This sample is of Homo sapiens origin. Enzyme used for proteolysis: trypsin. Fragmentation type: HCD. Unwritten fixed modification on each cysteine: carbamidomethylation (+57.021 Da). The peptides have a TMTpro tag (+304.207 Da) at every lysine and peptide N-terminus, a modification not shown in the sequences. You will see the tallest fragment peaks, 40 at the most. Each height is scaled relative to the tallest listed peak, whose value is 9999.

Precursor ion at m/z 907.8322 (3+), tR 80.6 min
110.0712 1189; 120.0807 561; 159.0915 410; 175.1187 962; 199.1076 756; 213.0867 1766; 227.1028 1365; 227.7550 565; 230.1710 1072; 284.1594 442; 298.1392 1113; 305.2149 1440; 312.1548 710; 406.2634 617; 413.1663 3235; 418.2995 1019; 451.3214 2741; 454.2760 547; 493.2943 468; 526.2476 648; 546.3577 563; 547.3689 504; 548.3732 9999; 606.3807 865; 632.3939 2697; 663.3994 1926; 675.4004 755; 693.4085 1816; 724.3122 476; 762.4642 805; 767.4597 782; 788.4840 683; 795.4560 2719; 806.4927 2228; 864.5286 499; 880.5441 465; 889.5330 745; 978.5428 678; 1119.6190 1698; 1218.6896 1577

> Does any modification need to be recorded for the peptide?
No.

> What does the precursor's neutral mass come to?
Multiplying (m/z − 1.00728) by 3 gives a neutral mass of 2720.475 Da.

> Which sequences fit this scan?
TSLSLTPDVPEADLSEVDPK
Assignment confidence: near certain, 99%
Lower-ranked matches: none

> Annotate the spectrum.
199.1076 [internal TP]; 213.0867 [internal PD]; 227.1028 [internal PE]; 298.1392 [internal PEA]; 305.2149 [tag ion]; 312.1548 [internal PDV]; 406.2634 [b1]; 413.1663 [internal PEAD]; 451.3214 [y1]; 493.2943 [b2]; 526.2476 [internal PEADL]; 548.3732 [y2]; 606.3807 [b3]; 663.3994 [y3]; 675.4004 [b4-H2O]; 693.4085 [b4]; 762.4642 [y4]; 788.4840 [b5-H2O]; 806.4927 [b5]; 889.5330 [b6-H2O]; 978.5428 [y6]; 1119.6190 [b8]; 1218.6896 [b9]

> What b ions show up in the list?
b1, b2, b3, b4, b5, b8 and b9.

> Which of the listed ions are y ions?
y1, y2, y3, y4 and y6.

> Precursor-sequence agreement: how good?
The calculated value is m/z 907.8278, and the resulting error is +4.8 ppm.

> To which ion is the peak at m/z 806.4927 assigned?
m/z 806.4927 is labelled b5, which refers to the first 5 residues (TSLSL), charge 1+.